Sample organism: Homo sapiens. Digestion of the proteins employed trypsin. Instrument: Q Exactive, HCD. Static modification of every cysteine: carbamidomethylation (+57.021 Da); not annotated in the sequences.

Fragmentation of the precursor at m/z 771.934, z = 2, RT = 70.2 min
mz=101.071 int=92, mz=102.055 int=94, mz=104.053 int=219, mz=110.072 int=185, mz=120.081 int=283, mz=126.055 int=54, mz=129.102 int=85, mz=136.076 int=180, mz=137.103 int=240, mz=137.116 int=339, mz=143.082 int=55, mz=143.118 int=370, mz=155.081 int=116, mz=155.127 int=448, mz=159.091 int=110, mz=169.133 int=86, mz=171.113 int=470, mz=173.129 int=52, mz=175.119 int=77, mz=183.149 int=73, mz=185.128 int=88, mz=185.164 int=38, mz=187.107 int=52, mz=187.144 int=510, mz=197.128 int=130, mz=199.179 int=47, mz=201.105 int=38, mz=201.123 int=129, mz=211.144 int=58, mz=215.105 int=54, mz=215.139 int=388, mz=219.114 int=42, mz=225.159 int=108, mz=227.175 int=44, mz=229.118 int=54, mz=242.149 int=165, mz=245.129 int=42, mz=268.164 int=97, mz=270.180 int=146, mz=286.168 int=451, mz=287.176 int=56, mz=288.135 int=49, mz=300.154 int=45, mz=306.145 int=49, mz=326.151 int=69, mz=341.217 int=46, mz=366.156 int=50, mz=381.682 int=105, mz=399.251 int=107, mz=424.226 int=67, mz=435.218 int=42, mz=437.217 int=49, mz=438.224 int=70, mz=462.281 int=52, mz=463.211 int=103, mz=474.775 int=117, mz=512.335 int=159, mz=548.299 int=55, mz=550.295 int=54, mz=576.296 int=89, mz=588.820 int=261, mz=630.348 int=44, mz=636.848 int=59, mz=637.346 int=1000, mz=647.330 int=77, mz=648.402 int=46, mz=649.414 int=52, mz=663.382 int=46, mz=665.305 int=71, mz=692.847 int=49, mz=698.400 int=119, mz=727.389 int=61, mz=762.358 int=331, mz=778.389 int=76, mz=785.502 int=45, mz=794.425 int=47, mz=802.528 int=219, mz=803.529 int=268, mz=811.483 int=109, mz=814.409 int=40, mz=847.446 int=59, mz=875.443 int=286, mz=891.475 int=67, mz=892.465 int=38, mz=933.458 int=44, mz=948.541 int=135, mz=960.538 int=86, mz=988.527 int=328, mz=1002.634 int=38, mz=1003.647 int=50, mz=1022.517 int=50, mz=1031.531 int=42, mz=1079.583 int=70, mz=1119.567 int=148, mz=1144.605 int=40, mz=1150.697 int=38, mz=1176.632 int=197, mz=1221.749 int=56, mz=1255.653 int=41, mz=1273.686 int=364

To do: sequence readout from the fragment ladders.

The precursor appears at m/z 771.934 with charge 2+; its neutral mass is 1541.853 Da.

Stepping through the y ions from the C-terminus, beginning from water plus a proton (19.018):
y1 155.127: +136.109 = K(+8.01)
y2 286.168: +131.041 = M
y3 399.251: +113.083 = L/I
y4 512.335: +113.084 = L/I
y(n) 698.400: +186.065 = a gap (could be W, or A + D, or E + G, in either order)
y(n) 811.483: +113.083 = L/I
y(n) 948.541: +137.058 = H
y(n) 1079.583: +131.042 = M
y(n) 1176.632: +97.049 = P
y(n) 1273.686: +97.054 = P
MH+ minus the last y ion: 269.17 = a gap (could be L/I + R, in either order)

b series from the N-terminal end, starting value H+ (1.007):
b2 171.113: +170.106 = a gap (could be A + V, or G + L/I, in either order)
b3 270.180: +99.067 = V
b(n) 1031.531: +761.351 = residues left unassigned

Combined: (170.106 Da)VPPMHL(186.065 Da)LLMK(+8). These steps give only the mass of each gap. L is written for L/I.

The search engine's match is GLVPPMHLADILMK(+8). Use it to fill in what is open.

170.106: GL, 170.106 by calculation
186.065: AD, 186.064 by calculation
Its calculated mass is 1541.855 Da, and the precursor gives 1541.853.

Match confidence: secure, 99%
Fragment assignments: 155.127 is y1, 286.168 is y2, 399.251 is y3, 512.335 is y4, 698.400 is y6, 811.483 is y7, 948.541 is y8, 474.775 is y8 2+, 1079.583 is y9, 1176.632 is y10, 588.820 is y10 2+, 1273.686 is y11, 637.346 is y11 2+, 171.113 is b2, 270.180 is b3, 1031.531 is b10, 137.116 is y1-H2O, 143.118 is a2, 300.154 is internal-LAD, 326.151 is internal-PPM, 366.156 is internal-PMH, 437.217 is internal-HLAD, 463.211 is internal-PPMH, 576.296 is internal-PPMHL, 647.330 is internal-PPMHLA, 665.305 is internal-PMHLAD, 104.053 is imm(M), 110.072 is imm(H)